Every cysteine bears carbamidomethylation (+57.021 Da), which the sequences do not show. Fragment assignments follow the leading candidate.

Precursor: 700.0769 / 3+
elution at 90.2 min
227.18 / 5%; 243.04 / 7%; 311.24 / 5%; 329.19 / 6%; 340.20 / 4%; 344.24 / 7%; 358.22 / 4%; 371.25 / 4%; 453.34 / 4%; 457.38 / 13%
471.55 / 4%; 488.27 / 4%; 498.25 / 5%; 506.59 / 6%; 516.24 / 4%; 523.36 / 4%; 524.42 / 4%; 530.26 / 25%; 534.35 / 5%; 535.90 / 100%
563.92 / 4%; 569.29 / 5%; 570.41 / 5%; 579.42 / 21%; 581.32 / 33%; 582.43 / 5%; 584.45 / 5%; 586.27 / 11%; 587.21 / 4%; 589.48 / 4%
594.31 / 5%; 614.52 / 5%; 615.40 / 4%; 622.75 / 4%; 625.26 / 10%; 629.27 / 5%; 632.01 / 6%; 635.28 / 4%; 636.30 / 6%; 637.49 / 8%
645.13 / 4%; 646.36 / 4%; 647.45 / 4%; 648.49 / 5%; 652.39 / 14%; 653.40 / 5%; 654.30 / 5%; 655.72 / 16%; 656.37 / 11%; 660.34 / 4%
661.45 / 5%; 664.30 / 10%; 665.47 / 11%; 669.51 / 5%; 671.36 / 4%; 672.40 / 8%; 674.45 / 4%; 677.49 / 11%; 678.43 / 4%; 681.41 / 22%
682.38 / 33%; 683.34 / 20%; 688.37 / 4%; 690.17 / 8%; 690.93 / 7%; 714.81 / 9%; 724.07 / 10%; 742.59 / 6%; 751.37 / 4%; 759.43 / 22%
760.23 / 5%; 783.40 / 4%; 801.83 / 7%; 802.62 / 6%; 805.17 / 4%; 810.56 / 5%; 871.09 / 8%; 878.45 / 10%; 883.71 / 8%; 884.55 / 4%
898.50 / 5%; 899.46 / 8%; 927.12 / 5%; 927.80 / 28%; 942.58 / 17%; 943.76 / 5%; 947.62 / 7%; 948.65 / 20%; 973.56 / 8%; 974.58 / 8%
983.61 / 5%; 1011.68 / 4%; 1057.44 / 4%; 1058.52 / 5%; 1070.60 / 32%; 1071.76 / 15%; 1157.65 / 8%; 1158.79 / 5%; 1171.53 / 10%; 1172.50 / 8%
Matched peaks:
- 581.32: y5+
- 759.43: b16++
- 579.42: b12-H2O++
- 652.39: y6+
- 724.07: b15++
- 714.81: b15-H2O++
- 810.56: y8+
- 653.40: y6+ iso1
- 582.43: y5+ iso1
- 371.25: y3+
Call: LVPNENGPLLAGLSAAPLPVR 90%
Elemental formula: C95H160N26O27
Calculated monoisotopic mass: 2097.1946 Da
Share of listed intensity explained: 14%
Backbone bonds with an ion: 4 of 20
Protein: WD domain G-beta repeat/PBS lyase HEAT-like repeat protein (MXAN_0142, Q1DFZ8)
Species: Myxococcus xanthus
Order not shown by the fragments: L1-L13, S14-A15, P17-L18, P19-R21

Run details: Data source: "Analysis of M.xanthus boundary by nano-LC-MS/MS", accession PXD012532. Sample: Myxococcus xanthus DK 1622. Protein cleavage by trypsin. MS2 spectra: CID, acquired on LTQ Orbitrap Velos. Fragment masses are of low resolution, good to about 0.5 m/z.